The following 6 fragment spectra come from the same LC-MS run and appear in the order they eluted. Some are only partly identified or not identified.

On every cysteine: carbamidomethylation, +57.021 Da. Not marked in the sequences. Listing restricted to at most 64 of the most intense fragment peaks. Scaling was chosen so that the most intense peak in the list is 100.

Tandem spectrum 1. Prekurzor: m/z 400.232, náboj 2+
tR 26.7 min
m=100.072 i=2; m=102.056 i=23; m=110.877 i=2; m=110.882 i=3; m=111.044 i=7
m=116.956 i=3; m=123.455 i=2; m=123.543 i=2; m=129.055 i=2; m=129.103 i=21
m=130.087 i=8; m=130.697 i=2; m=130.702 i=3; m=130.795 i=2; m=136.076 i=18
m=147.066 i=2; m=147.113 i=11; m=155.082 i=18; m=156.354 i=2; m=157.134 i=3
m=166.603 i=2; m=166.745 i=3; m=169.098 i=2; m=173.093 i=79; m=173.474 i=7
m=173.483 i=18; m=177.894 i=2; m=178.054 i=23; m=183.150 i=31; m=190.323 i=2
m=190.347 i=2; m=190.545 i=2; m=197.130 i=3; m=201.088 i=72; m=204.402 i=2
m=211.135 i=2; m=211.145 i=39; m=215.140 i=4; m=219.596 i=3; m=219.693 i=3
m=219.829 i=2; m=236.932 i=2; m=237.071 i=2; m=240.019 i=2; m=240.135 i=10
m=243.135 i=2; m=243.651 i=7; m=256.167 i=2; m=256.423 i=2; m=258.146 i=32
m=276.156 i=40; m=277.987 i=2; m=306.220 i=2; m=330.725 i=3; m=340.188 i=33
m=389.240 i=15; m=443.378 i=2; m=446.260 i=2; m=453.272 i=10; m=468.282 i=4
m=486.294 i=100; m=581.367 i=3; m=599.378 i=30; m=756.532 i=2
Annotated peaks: E immonium = 102.056, y1-H2O = 129.103, y1-NH3 = 130.087, y1 = 147.113, a2 = 173.093, int IP-CO = 183.150, b2 = 201.088, int IP = 211.145, int EI-CO = 215.140, int EI = 243.135, y4 2+ = 243.651, y2-H2O = 258.146, y2 = 276.156, int EIP = 340.188, y3 = 389.240, int EIPL = 453.272, y4-H2O = 468.282, y4 = 486.294, y5-H2O = 581.367, y5 = 599.378
Candidates, best first:
1. AEIPLEK 98%
Bond coverage: 5 of 6; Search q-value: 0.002; From protein: DHH family protein (DVU_0456, Q72EW2)

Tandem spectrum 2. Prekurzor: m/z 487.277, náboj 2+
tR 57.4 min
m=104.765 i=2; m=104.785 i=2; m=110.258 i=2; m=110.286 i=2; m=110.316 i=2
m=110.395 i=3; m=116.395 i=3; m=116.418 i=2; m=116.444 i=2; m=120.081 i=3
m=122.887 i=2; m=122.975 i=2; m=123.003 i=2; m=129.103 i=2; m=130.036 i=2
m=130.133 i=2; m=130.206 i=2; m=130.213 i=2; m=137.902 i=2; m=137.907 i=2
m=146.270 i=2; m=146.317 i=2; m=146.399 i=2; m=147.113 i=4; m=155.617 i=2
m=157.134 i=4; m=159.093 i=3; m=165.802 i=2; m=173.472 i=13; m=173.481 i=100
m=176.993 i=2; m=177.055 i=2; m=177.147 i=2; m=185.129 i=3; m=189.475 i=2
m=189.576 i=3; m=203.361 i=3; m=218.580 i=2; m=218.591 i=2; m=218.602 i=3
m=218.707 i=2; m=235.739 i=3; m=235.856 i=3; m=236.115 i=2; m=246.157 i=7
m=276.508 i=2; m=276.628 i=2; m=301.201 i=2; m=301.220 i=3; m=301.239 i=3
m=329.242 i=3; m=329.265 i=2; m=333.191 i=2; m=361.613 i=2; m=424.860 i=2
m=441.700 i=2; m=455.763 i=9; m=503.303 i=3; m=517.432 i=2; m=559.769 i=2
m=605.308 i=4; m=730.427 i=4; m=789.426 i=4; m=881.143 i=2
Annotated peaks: F immonium = 120.081, a2 = 157.134, b2 = 185.129, y2 = 246.157, y5 = 605.308, y7 = 789.426
Candidates, best first:
1. LAALFPDAR 85%
Bond coverage: 3 of 8; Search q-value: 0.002; From protein: Uncharacterized protein (DVU_3219, Q725H7)

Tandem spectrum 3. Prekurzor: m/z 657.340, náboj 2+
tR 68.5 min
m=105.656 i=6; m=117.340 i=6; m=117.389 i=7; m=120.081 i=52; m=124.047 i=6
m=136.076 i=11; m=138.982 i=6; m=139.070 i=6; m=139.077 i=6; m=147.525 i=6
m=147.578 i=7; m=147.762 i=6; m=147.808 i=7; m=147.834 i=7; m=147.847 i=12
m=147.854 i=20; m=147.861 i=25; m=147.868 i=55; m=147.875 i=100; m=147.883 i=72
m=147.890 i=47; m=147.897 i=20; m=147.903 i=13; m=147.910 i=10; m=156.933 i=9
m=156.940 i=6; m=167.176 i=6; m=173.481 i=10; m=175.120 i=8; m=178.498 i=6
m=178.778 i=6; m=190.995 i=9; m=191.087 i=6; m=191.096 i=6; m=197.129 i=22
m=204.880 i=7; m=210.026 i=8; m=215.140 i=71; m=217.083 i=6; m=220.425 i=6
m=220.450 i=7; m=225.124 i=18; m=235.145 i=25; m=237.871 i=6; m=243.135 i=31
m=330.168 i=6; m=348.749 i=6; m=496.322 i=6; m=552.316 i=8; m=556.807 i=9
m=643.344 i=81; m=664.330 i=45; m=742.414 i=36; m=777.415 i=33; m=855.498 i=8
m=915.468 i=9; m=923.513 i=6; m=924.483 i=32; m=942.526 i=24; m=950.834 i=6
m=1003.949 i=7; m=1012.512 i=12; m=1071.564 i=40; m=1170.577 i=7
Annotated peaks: F immonium = 120.081, a2 = 215.140, b2-H2O = 225.124, b2 = 243.135, y6 = 664.330, y7 = 777.415, y8 = 924.483
Candidates, best first:
1. EIFFLTNNTSK 90%
Bond coverage: 4 of 10; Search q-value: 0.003; From protein: HAD-superfamily hydrolase, subfamily IIA (DVU_1941, Q72AQ1)
Looks chimeric with: YVPGANPTGTPTFDYTIR, 3+, precursor 657.33. Ions: y1 = 175.120, y4 = 552.316, y7 = 915.468, y8 = 1012.512, y10 = 1170.577

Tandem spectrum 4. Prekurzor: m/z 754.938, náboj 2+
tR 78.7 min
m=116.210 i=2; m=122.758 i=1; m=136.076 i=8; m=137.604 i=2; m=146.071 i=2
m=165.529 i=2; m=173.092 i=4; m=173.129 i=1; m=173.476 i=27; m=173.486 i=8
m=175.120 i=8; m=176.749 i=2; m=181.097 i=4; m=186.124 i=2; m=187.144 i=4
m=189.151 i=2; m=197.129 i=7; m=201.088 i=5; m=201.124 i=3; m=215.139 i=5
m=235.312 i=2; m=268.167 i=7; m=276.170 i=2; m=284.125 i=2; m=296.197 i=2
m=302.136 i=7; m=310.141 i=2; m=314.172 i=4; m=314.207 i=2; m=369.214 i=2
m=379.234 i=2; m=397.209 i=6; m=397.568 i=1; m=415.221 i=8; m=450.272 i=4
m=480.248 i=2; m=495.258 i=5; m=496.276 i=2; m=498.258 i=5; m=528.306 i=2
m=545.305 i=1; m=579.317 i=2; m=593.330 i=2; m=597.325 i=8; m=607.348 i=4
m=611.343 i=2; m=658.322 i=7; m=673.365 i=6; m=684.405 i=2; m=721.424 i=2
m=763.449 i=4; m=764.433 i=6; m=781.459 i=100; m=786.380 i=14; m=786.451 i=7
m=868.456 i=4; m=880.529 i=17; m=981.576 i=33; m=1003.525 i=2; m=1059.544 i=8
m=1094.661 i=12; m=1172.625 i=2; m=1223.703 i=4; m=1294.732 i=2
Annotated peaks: int TA = 173.092, int TV-CO = 173.129, y1 = 175.120, a2 = 187.144, b2-H2O = 197.129, int AE = 201.088, int TV = 201.124, b2 = 215.139, b3-H2O = 268.167, int TAE-H2O = 284.125, int LTV-H2O = 296.197, int TAE = 302.136, int AEL = 314.172, int LTV = 314.207, int PPAL = 379.234, b4-H2O = 397.209, b4 = 415.221, b5 = 528.306, int PPALLD = 607.348, b6-H2O = 611.343, y6 = 684.405, y7-H2O = 763.449, y7-NH3 = 764.433, y7 = 781.459, y8 = 880.529, y9 = 981.576, y10 = 1094.661, y11 = 1223.703, y12 = 1294.732
Candidates, best first:
1. LTAELTVPPALLDR 99%
Bond coverage: 8 of 13; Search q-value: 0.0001; From protein: Molybdopterin molybdenumtransferase (moeA, Q726W6)

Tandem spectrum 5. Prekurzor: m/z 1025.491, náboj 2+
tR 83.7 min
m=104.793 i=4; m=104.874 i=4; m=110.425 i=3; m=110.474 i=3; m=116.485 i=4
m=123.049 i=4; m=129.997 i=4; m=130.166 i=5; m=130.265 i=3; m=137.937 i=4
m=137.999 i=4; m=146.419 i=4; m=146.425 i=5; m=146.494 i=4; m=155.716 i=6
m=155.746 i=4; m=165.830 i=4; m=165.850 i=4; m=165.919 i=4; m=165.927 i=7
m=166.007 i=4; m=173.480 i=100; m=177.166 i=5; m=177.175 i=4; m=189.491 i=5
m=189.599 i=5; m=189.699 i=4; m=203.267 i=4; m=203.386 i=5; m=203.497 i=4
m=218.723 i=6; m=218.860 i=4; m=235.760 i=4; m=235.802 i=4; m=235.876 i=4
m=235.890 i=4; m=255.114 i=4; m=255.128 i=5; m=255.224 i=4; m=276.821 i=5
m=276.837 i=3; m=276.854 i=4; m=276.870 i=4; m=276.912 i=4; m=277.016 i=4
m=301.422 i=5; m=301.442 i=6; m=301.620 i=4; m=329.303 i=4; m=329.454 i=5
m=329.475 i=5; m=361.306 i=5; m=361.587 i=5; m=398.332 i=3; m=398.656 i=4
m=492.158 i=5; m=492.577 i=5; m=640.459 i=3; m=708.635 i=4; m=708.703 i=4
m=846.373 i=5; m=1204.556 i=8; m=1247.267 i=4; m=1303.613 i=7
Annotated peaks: y6 = 846.373, y10 = 1204.556, y11 = 1303.613
Candidates, best first:
1. IDNYQIVSASLWNCNPR 60%

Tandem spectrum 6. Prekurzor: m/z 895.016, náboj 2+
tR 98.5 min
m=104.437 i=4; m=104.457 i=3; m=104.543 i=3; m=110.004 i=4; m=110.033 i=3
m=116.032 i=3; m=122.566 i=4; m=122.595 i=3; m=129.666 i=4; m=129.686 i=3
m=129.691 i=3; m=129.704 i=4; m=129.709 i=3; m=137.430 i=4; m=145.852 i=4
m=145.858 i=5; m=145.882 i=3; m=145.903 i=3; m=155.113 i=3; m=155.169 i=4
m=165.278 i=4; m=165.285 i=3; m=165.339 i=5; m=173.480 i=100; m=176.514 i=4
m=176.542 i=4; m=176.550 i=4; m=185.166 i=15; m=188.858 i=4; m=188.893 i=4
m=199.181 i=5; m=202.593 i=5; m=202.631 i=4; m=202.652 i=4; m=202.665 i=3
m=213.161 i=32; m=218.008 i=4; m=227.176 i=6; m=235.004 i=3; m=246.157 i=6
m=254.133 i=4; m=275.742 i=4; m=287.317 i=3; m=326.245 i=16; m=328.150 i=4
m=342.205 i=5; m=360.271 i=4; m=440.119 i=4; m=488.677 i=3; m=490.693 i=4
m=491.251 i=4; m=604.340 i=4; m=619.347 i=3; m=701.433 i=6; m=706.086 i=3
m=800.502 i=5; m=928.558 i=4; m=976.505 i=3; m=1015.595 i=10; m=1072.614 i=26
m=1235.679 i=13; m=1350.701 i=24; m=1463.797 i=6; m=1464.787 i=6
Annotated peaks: a2 = 185.166, b2 = 213.161, y2 = 246.157, b3 = 326.245, int IID = 342.205, y6 = 701.433, y7 = 800.502, y8 = 928.558, y9 = 1015.595, y10 = 1072.614, y11 = 1235.679, y12 = 1350.701, y13 = 1463.797
Candidates, best first:
1. VIIIDYGSQVTQLIAR 99%
Bond coverage: 10 of 15; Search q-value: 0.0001; From protein: GMP synthase [glutamine-hydrolyzing] (guaA, Q72D86)

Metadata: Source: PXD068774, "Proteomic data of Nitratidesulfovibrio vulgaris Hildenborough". Source organism: Nitratidesulfovibrio vulgaris str. Hildenborough. Cell pellets freeze-thaw lysed, deoxycholate, DTT/IAA, in-solution trypsin digestion, BSA spike, C18 ziptip desalting; nanoLC C18 120-min gradient, Orbitrap Fusion positive mode, CID MS2 in ion trap, label-free. The sample: strain: Hildenborough DSM 644; material: whole cell pellet; treatment: no sulfamethoxazole; dose: 0 µM; medium: hydrogen, acetate, sulfate; time: day 31, late stationary phase; extract: tryptic digest of crude extract. For digestion, trypsin was used. Acquired on Orbitrap Fusion with HCD.